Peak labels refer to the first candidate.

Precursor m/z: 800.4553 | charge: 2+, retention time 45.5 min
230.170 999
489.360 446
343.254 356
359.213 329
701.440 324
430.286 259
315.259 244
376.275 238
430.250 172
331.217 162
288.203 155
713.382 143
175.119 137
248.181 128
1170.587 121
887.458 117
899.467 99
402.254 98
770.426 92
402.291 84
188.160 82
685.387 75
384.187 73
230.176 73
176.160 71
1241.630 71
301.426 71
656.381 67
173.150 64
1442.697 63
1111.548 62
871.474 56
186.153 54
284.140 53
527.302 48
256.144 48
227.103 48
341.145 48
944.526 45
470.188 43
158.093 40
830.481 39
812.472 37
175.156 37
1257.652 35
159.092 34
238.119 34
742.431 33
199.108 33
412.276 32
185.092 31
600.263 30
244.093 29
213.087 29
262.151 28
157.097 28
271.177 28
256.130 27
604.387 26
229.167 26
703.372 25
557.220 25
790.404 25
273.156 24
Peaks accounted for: tag ion at 230.170 | y2+ at 489.360 | b1+ at 343.254 | y4+ at 701.440 | b2+ at 430.286 | a1+ at 315.259 | y1+ at 376.275 | b6+ at 899.467 | b5+ at 770.426 | a2+ at 402.291 | b4+ at 656.381 | b8+ at 1111.548 | a6+ at 871.474 | internal PEN at 341.145 | y6+ at 944.526 | internal PENE at 470.188 | y5+ at 830.481 | y5-H2O+ at 812.472 | y9+ at 1257.652 | a5+ at 742.431 | b2-H2O+ at 412.276 | y3+ at 604.387
Match: (tmt)-LSPENEPDLK(tmt)
Reliability: high, 99%
Mods: a TMT 6/10/11-plex tag on the N-terminus and a TMT 6/10/11-plex tag on K10
Formula: C65[13C]8H120N14[15N]2O23
Precursor error: +2.4 ppm
Protein: Ubiquitin-protein ligase E3C (Ube3c, Q80U95)
Protein positions: 740-749
Stretches of unproven order: P3-E4
Apparently also in the isolation window: (tmt)-EAPWPSAQSEIR [z=2] - y1+ at 175.119 | y2+ at 288.203 | b2+ at 430.250 | b3+ at 527.302 | y6+ at 703.372 | b4+ at 713.382 | y7+ at 790.404 | y8+ at 887.458 | y10+ at 1170.587 | y11+ at 1241.630

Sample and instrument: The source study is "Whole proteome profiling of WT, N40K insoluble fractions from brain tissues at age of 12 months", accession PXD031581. The origin of the sample is Mus musculus. Experimental condition: run type: fraction series; material: hippocampus; time: 12 months of age; extract: RIPA-insoluble fraction (8 M urea, 2% SDS); tmt mix: wild type and N40K transgenic; fraction: 33. The digest was prepared with trypsin. The peptide ions were fragmented by HCD; the mass spectrometer was Q Exactive HF.